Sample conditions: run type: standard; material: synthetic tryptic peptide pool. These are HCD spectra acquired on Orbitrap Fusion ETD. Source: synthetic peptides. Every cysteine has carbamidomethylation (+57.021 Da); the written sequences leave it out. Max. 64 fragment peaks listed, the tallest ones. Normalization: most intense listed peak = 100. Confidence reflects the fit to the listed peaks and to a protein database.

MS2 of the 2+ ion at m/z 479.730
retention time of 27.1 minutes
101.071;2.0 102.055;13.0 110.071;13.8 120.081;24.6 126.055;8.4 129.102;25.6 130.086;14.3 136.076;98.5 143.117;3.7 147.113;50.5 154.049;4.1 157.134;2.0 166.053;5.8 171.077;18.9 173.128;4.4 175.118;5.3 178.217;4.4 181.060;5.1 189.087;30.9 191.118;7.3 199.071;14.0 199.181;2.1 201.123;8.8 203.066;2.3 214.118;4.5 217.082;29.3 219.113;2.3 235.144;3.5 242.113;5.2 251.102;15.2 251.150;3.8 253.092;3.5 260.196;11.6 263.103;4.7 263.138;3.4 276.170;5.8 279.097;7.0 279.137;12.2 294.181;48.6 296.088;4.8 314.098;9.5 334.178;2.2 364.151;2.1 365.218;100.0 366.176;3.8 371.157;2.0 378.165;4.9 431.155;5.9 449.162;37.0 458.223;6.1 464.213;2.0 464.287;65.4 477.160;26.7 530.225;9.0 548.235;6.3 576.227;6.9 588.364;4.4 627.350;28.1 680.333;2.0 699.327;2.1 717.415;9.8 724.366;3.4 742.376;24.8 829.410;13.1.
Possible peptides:
1. ESDYVAFK - secure
Calculated monoisotopic mass: 957.4444 Da
Matched intensity: 75%
Backbone bonds with an ion: 7 of 7
Residues the ladder does not order: none
Ions assigned:
101.071;2.0[n/a] 102.055;13.0[a1] 110.071;13.8[n/a] 120.081;24.6[Imm-F] 126.055;8.4[n/a] 129.102;25.6[y1-H2O] 130.086;14.3[y1-NH3] 136.076;98.5[Imm-Y] 143.117;3.7[n/a] 147.113;50.5[y1] 154.049;4.1[n/a] 157.134;2.0[n/a] 166.053;5.8[n/a] 171.077;18.9[n/a] 173.128;4.4[n/a] 175.118;5.3[n/a] 178.217;4.4[n/a] 181.060;5.1[n/a] 189.087;30.9[a2] 191.118;7.3[AF-CO internal] 199.071;14.0[b2-H2O] 199.181;2.1[n/a] 201.123;8.8[n/a] 203.066;2.3[SD internal] 214.118;4.5[n/a] 217.082;29.3[b2] 219.113;2.3[AF internal] 235.144;3.5[YV-CO internal] 242.113;5.2[n/a] 251.102;15.2[DY-CO internal] 251.150;3.8[n/a] 253.092;3.5[n/a] 260.196;11.6[n/a] 263.103;4.7[n/a] 263.138;3.4[YV internal] 276.170;5.8[y2-H2O] 279.097;7.0[DY internal] 279.137;12.2[n/a] 294.181;48.6[y2] 296.088;4.8[n/a] 314.098;9.5[b3-H2O] 334.178;2.2[YVA internal] 364.151;2.1[n/a] 365.218;100.0[y3] 366.176;3.8[n/a] 371.157;2.0[n/a] 378.165;4.9[DYV internal] 431.155;5.9[n/a] 449.162;37.0[n/a] 458.223;6.1[n/a] 464.213;2.0[n/a] 464.287;65.4[y4] 477.160;26.7[b4-H2O] 530.225;9.0[n/a] 548.235;6.3[n/a] 576.227;6.9[b5-H2O] 588.364;4.4[n/a] 627.350;28.1[y5] 680.333;2.0[n/a] 699.327;2.1[n/a] 717.415;9.8[n/a] 724.366;3.4[y6-H2O] 742.376;24.8[y6] 829.410;13.1[y7].